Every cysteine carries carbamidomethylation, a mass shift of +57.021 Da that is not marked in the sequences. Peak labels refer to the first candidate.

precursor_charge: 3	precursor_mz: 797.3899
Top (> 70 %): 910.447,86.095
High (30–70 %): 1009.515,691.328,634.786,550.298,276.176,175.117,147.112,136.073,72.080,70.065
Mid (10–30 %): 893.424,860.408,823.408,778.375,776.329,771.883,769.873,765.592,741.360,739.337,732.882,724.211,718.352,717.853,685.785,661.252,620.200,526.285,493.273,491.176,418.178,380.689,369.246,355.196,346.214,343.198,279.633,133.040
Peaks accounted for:
  147.112 y1
  346.214 y3
  493.273 y4
  550.298 y5
  823.408 y7
  910.447 y8
  1009.515 y9
  778.375 b7
  634.786 b11^2
  691.328 b12^2
  893.424 y8-NH3
  380.689 b7-H2O^2
  418.178 internal SCIG
  491.176 internal PDYD
  70.065 imm P
  72.080 imm V
  86.095 imm L/I
  136.073 imm Y
Sequences that fit:
1. RFAQSTSPDYDLVSCIGFAQK 90%
Modified residues: only the fixed ones | Chemical formula: C105H160N28O34S | Theoretical neutral mass: 2389.1372 Da | Precursor error: +4.4 ppm | Bonds covered: 9 of 20 | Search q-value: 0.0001 | Protein: ABC transporter (HFX_1477, I3R4M5) | Protein positions: 108-128 | Species: Haloferax mediterranei | Neutral mass: 2389.148 Da | Order not fixed by the main ion series: R1-S7, P8-D11, C15-I16, A19-Q20

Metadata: The sample under study is from Haloferax mediterranei ATCC 33500. Proteolytic enzyme: trypsin. For these spectra the fragmentation method was CID.